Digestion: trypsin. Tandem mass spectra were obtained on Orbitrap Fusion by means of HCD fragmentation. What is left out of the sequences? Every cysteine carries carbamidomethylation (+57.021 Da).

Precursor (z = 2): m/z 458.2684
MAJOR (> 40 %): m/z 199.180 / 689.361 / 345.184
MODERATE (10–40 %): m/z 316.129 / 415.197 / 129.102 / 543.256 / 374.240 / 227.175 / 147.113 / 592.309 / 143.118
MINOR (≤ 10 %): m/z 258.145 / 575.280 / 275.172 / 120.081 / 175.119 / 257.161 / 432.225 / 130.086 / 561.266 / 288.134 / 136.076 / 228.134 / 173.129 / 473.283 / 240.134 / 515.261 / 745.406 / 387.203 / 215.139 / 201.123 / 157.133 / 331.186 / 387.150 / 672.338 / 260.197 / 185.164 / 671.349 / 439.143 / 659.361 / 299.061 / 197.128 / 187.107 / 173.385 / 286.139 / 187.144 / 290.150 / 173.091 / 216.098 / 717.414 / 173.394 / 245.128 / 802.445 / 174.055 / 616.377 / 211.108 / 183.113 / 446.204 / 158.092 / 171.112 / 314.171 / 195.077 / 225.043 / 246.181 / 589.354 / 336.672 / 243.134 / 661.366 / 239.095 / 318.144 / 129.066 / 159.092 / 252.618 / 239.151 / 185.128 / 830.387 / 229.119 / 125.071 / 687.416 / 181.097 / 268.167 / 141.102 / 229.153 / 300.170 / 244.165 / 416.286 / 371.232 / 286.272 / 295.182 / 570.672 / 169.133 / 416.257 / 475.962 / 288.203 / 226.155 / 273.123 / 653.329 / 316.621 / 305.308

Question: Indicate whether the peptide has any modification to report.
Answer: Yes, modified as follows: dioxidation on W4.

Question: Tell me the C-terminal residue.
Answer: Residue: lysine (K).

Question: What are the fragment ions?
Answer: a_2 = 199.180; y_5 = 689.361; y_5 2+ = 345.184; int. PW[+31.9898] = 316.129; int. PW[+31.9898]V = 415.197; y_1-H2O = 129.102; int. PW[+31.9898]VQ = 543.256; y_3 = 374.240; b_2 = 227.175; y_1 = 147.113; y_4 = 592.309; y_2-NH3 = 258.145; y_4-NH3 = 575.280; y_2 = 275.172; y_2-H2O = 257.161; y_1-NH3 = 130.086; int. PW[+31.9898]-CO = 288.134; int. VQ = 228.134; y_5-NH3 = 672.338; int. W[+31.9898]V-CO = 290.150; y_6 = 802.445; int. W[+31.9898]VQ = 446.204; y_5-NH3 2+ = 336.672; int. W[+31.9898]V = 318.144; immonium W = 159.092

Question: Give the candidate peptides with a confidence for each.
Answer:
  LIPW[+31.9898]VQK	90%

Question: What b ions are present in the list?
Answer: b2.